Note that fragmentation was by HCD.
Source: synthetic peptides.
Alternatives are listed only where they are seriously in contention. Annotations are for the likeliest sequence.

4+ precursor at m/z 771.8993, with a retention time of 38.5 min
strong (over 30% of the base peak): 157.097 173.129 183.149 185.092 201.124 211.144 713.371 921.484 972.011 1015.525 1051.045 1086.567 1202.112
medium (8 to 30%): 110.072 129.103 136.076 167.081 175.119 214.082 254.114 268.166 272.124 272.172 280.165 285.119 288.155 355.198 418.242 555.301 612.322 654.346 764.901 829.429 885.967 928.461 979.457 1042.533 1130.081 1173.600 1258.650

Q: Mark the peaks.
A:
- 175.119: y1 +R
- 418.242: y4 +GVS
- 555.301: y5 +H
- 612.322: y6 +G
- 713.371: y7 +T
- 928.461: y9 +SQ
- 764.901: y14(2+)
- 829.429: y15(2+) +E
- 885.967: y16(2+) +L
- 921.484: y17(2+) +A
- 972.011: y18(2+) +T
- 1015.525: y19(2+) +S
- 1051.045: y20(2+) +A
- 1086.567: y21(2+) +A
- 1130.081: y22(2+) +S
- 1173.600: y23(2+) +S
- 1202.112: y24(2+) +G
- 1258.650: y25(2+) +L
- 201.124: b2 +SL
- 288.155: b3 +S
- 1042.533: y20-NH3(2+)
- 173.129: a2
- 129.103: internal GV-CO
- 157.097: internal GV
- 167.081: internal SP-H2O
- 183.149: internal PL-CO
- 185.092: internal SP
- 211.144: internal PL
- 254.114: internal SPS-H2O
- 268.166: internal PLG
- 272.124: internal SPS
- 355.198: internal SPLG
- 110.072: imm. H

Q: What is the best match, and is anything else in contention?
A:
1. SLSPSPLGSSAASTALERPSFLSQTGHGVSR - 99%

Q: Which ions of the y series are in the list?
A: y1, y4, y5, y6, y7, y9, y14, y15, y16, y17, y18, y19, y20, y21, y22, y23, y24 and y25.

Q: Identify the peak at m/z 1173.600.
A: The signal at m/z 1173.600 is annotated y23(2+): the last 23 residues (SSAASTALERPSFLSQTGHGVSR), charge 2+.